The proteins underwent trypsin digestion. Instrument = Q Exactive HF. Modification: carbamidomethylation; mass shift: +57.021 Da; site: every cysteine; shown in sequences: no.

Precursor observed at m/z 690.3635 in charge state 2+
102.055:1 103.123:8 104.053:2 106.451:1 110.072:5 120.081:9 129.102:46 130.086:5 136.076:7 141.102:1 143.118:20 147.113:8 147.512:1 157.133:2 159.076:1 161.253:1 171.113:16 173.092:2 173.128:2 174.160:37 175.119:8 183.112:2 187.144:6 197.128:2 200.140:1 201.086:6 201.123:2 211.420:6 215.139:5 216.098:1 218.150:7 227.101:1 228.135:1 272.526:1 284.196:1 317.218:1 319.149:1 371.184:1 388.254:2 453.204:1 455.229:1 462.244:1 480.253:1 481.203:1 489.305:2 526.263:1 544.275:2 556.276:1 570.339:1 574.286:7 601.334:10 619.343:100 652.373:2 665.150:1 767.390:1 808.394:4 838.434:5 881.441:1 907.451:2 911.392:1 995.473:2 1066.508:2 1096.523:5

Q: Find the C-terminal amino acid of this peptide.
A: The residue is lysine (K).

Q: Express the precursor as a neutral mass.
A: 1378.712 Da, obtained as 2 × (m/z − 1.00728).

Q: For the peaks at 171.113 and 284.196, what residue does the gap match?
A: For a gap of 113.083, the match is leucine or isoleucine (L/I), with residue mass 113.084.

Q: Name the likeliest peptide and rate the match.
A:
1) AVLTNNDYTAVAK [firm]

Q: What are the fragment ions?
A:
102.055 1 unknown
103.123 8 unknown
104.053 2 unknown
106.451 1 unknown
110.072 5 unknown
120.081 9 unknown
129.102 46 y1-H2O
130.086 5 y1-NH3
136.076 7 immonium Y
141.102 1 unknown
143.118 20 a2
147.113 8 y1
147.512 1 unknown
157.133 2 unknown
159.076 1 unknown
161.253 1 unknown
171.113 16 b2
173.092 2 unknown
173.128 2 unknown
174.160 37 unknown
175.119 8 unknown
183.112 2 unknown
187.144 6 unknown
197.128 2 unknown
200.140 1 y2-H2O
201.086 6 unknown
201.123 2 y2-NH3
211.420 6 unknown
215.139 5 unknown
216.098 1 unknown
218.150 7 y2
227.101 1 unknown
228.135 1 unknown
272.526 1 unknown
284.196 1 b3
317.218 1 y3
319.149 1 unknown
371.184 1 unknown
388.254 2 y4
453.204 1 unknown
455.229 1 unknown
462.244 1 unknown
480.253 1 unknown
481.203 1 unknown
489.305 2 y5
526.263 1 unknown
544.275 2 unknown
556.276 1 unknown
570.339 1 unknown
574.286 7 unknown
601.334 10 unknown
619.343 100 unknown
652.373 2 y6
665.150 1 unknown
767.390 1 y7
808.394 4 unknown
838.434 5 unknown
881.441 1 y8
907.451 2 unknown
911.392 1 unknown
995.473 2 y9
1066.508 2 unknown
1096.523 5 y10

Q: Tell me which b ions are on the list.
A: b2 and b3.

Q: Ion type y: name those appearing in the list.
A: y1, y2, y3, y4, y5, y6, y7, y8, y9 and y10.

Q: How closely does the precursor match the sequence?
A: The m/z calculates to 690.3619, so the error is +2.3 ppm.